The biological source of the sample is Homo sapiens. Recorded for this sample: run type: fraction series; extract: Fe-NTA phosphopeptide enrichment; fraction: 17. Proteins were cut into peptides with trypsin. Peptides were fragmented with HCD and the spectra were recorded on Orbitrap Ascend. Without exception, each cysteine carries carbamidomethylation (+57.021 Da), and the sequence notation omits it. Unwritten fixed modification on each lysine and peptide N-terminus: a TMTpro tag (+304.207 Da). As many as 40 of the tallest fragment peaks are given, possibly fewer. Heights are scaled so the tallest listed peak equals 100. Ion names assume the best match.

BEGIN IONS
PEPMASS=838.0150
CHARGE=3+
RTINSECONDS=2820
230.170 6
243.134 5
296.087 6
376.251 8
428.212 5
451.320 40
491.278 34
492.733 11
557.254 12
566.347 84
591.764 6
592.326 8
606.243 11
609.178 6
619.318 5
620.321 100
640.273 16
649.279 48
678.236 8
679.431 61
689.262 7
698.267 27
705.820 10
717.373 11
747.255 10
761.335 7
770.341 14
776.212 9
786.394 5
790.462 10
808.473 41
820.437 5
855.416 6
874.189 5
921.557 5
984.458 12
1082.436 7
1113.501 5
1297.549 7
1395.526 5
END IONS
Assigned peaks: b3 = 620.321; y2 = 566.347; y3 = 679.431; y4 = 808.473; y1 = 451.320; b2 = 491.278; b4 = 717.373; y4-18 = 790.462; a3 = 592.326; b1 = 376.251; b7-98 = 1082.436; y5 = 921.557; b5-98 = 786.394; LE internal = 243.134
First choice: ADEPS(ph)S(ph)EES(ph)DLEIDK - confident, 98%
Elemental formula: C83[13C]14H159N18[15N]4O48P3
Error: -0.4 ppm
Matched intensity: 61%
Bonds covered: 9 of 14
Neutral mass: 2511.023 Da